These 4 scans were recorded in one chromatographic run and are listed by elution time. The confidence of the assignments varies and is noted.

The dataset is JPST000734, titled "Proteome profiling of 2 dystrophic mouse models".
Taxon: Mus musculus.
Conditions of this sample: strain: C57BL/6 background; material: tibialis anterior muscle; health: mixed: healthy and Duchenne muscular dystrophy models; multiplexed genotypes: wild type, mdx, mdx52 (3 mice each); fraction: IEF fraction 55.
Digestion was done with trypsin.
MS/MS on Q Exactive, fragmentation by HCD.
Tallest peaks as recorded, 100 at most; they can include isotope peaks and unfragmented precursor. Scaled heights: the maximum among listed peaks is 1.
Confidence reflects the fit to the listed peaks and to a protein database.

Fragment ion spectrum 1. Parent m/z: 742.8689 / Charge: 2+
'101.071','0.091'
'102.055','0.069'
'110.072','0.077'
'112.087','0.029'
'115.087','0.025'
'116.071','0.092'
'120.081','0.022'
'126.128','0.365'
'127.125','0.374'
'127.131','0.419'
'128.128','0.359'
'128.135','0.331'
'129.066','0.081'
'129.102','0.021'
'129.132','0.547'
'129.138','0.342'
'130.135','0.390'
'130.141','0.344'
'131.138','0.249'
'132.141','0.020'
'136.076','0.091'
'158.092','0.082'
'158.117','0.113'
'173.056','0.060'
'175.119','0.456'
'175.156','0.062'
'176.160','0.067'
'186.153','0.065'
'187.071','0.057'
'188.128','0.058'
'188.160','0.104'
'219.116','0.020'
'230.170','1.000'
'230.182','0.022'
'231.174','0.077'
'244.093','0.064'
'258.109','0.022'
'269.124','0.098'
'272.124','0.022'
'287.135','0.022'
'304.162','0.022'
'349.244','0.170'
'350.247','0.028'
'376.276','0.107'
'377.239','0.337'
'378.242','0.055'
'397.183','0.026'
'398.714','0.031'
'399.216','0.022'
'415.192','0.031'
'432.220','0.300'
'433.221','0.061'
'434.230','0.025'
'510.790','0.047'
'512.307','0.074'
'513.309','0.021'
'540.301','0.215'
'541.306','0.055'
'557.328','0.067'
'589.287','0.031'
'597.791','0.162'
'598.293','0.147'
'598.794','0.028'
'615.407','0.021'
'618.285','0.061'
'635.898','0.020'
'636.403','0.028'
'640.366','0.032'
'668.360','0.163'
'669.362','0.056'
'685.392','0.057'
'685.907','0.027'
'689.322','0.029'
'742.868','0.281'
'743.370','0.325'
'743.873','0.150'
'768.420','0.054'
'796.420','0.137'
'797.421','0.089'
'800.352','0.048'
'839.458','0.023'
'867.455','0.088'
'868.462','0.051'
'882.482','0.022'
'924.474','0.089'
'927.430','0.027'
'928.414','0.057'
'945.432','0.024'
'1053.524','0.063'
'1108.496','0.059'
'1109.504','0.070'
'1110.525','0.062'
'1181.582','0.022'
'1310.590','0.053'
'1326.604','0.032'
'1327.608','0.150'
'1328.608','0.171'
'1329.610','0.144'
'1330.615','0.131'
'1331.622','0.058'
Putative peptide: [TMT6plex]-FYQQAGEGAER
Match probability: 99%
PTMs: a TMT 6/10/11-plex tag on the N-terminus
Matched intensity: 78%
Bond coverage: 9 of 10
Protein's organism: Mus musculus
Precursor neutral mass: 1483.723 Da
Explained peaks: 175.119: y1; 304.162: y2; 432.220: y4; 618.285: y6; 689.322: y7; 945.432: y9; 1108.496: y10; 377.239: b1; 540.301: b2; 668.360: b3; 796.420: b4; 867.455: b5; 924.474: b6; 1053.524: b7; 1181.582: b9; 158.092: y1-NH3; 287.135: y2-NH3; 415.192: y4-NH3; 800.352: y8-NH3; 927.430: y9-H2O; 928.414: y9-NH3; 349.244: a1; 512.307: a2; 640.366: a3; 768.420: a4; 839.458: a5; 742.868: precursor^2; 129.066: int. AG; 187.071: int. GE; 244.093: int. GEG; 258.109: int. AGE; 101.071: immonium Q; 102.055: immonium E; 112.087: immonium R-NH3; 120.081: immonium F; 136.076: immonium Y; 230.170: tag ion; 126.128: tag reporter; 127.125: tag reporter; 127.131: tag reporter; 128.128: tag reporter; 128.135: tag reporter; 129.132: tag reporter; 129.138: tag reporter; 130.135: tag reporter; 130.141: tag reporter; 131.138: tag reporter; 132.141: tag reporter+i; 231.174: tag ion+i; 350.247: a1+i; 378.242: b1+i; 433.221: y4+i; 513.309: a2+i; 541.306: b2+i; 669.362: b3+i; 743.370: precursor^2+i; 743.873: precursor^2+2i; 797.421: b4+i; 868.462: b5+i; 1109.504: y10+i

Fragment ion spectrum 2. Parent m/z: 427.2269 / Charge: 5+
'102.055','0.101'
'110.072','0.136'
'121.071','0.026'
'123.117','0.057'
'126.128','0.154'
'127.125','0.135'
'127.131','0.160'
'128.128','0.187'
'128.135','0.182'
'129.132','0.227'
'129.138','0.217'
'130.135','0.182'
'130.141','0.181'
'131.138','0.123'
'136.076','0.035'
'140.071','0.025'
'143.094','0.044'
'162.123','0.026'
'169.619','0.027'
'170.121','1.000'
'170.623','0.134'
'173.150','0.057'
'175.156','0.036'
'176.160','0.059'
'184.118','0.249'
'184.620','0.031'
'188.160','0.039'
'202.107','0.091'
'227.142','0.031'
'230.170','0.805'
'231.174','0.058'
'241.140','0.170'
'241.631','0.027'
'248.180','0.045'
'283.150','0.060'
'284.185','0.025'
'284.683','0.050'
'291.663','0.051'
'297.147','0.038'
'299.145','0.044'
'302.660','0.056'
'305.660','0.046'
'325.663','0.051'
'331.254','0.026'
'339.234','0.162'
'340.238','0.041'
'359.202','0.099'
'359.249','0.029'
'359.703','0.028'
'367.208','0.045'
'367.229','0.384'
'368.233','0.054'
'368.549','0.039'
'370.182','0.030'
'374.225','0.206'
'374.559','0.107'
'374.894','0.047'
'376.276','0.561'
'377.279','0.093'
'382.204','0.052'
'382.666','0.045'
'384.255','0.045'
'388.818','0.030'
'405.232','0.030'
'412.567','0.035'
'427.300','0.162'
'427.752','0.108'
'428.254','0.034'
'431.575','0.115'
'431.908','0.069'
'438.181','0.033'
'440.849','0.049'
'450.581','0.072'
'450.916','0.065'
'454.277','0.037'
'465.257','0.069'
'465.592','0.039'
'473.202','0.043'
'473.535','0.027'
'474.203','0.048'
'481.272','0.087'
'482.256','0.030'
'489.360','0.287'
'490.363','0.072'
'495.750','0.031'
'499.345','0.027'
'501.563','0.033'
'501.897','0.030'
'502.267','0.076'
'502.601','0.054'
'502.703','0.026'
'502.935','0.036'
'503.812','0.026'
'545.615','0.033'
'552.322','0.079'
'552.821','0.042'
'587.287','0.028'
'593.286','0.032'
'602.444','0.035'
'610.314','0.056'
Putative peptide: none found
Precursor neutral mass: 2131.098 Da

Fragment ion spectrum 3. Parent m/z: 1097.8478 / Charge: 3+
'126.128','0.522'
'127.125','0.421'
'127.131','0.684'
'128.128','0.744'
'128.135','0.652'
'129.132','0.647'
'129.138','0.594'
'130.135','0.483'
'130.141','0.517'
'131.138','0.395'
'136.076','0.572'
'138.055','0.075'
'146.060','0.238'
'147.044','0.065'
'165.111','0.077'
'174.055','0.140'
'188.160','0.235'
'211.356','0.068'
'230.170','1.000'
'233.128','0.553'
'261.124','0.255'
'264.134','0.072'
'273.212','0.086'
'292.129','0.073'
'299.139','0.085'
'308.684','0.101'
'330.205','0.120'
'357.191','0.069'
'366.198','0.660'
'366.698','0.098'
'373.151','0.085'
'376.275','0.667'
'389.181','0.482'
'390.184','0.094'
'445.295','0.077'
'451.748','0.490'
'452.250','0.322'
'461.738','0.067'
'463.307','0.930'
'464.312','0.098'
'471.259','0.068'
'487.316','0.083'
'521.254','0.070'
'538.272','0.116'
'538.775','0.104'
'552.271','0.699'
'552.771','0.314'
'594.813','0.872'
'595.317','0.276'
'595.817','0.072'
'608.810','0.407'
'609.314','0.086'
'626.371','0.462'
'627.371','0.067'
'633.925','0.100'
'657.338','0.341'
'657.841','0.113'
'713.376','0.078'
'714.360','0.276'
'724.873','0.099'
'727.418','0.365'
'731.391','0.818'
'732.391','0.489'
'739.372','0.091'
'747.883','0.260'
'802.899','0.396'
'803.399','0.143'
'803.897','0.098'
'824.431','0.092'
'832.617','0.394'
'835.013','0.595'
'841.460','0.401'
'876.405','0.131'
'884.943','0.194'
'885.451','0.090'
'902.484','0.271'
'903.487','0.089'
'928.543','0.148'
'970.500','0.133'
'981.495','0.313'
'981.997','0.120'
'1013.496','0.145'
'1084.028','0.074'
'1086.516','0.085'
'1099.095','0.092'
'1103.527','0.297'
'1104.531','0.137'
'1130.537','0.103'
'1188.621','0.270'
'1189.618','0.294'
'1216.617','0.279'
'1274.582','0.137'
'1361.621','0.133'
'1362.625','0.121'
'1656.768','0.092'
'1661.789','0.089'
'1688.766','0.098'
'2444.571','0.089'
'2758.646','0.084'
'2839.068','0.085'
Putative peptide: [TMT6plex]-TREDGPW[Dioxidation]IPYQYYSGSC[Carbamidomethyl]ENTYSK[TMT6plex]
Match probability: 85%
PTMs: a TMT 6/10/11-plex tag on the N-terminus, dioxidation on W7, carbamidomethylation on C17 and a TMT 6/10/11-plex tag on K23
Matched intensity: 72%
Bond coverage: 16 of 22
Protein's organism: Mus musculus
Precursor neutral mass: 3290.522 Da
Explained peaks: 376.275: y1; 463.307: y2; 626.371: y3; 727.418: y4; 841.460: y5; 970.500: y6; 1130.537: y7; 1274.582: y9; 1361.621: y10; 487.316: b2; 308.684: b3^2; 731.391: b4; 366.198: b4^2; 1103.527: b7; 552.271: b7^2; 1216.617: b8; 608.810: b8^2; 657.338: b9^2; 802.899: b11^2; 445.295: y2-H2O; 824.431: y5-NH3; 713.376: b4-H2O; 714.360: b4-NH3; 357.191: b4-H2O^2; 1188.621: a8; 233.128: int. PY-CO; 261.124: int. PY; 264.134: int. YQ-CO; 292.129: int. YQ; 373.151: int. GPW[Dioxidation]; 389.181: int. PYQ; 136.076: immonium Y; 230.170: tag ion; 126.128: tag reporter; 127.125: tag reporter; 127.131: tag reporter; 128.128: tag reporter; 128.135: tag reporter; 129.132: tag reporter; 129.138: tag reporter; 130.135: tag reporter; 130.141: tag reporter; 131.138: tag reporter; 366.698: b4^2+i; 390.184: int. PYQ+i; 464.312: y2+i; 552.771: b7^2+i; 609.314: b8^2+i; 627.371: y3+i; 657.841: b9^2+i; 732.391: b4+i; 803.399: b11^2+i; 803.897: b11^2+2i; 1104.531: b7+i; 1189.618: a8+i; 1362.625: y10+i

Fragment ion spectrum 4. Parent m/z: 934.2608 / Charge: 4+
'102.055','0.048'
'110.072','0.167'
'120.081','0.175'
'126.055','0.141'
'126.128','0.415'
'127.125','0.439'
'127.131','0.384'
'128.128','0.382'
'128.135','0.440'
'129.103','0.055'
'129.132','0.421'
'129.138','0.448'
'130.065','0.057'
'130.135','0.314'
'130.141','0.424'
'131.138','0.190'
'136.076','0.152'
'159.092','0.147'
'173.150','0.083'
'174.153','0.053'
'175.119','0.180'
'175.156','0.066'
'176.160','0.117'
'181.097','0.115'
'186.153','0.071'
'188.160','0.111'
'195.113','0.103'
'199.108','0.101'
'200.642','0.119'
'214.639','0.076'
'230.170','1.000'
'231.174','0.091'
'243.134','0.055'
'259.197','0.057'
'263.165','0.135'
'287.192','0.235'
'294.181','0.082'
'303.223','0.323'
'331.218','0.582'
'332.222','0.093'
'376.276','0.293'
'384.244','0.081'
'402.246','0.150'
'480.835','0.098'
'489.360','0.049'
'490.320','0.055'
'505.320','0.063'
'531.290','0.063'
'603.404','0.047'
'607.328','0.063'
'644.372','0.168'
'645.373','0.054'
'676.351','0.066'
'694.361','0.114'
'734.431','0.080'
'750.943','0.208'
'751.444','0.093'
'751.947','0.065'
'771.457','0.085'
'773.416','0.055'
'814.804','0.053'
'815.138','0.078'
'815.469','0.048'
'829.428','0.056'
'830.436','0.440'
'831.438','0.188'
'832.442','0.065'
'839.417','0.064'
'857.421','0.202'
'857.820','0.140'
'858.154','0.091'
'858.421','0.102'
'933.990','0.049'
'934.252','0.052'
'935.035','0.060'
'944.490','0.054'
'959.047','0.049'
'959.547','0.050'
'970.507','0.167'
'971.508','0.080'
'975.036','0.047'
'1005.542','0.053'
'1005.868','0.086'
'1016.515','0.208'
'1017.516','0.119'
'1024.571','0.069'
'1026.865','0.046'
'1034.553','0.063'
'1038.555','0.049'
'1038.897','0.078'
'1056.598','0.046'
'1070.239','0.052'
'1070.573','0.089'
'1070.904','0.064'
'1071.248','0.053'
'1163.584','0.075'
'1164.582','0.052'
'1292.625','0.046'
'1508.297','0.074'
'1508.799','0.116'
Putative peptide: [TMT6plex]-TPPPPPPK[TMT6plex]K[TMT6plex]EEAGGAGLEEFWGELEVQR at M+1
Match probability: 99%
PTMs: a TMT 6/10/11-plex tag on the N-terminus, a TMT 6/10/11-plex tag on K8 and a TMT 6/10/11-plex tag on K9
Matched intensity: 61%
Bond coverage: 13 of 27
Protein's organism: Mus musculus
Precursor neutral mass: 3733.014 Da (M+1 peak)
Explained peaks: 175.119: y1; 402.246: y3; 531.290: y4; 644.372: y5; 773.416: y6; 830.436: y7; 1016.515: y8; 1163.584: y9; 1292.625: y10; 1005.542: y23^3; 1070.239: y25^3; 331.218: b1; 771.457: b17^3; 303.223: a1; 102.055: immonium E; 120.081: immonium F; 159.092: immonium W; 230.170: tag ion; 126.128: tag reporter; 127.125: tag reporter; 127.131: tag reporter; 128.128: tag reporter; 128.135: tag reporter; 129.132: tag reporter; 129.138: tag reporter; 130.135: tag reporter; 130.141: tag reporter; 131.138: tag reporter; 231.174: tag ion+i; 332.222: b1+i; 645.373: y5+i; 831.438: y7+i; 832.442: y7+2i; 1005.868: y23^3+i; 1017.516: y8+i; 1070.573: y25^3+i; 1070.904: y25^3+2i; 1164.582: y9+i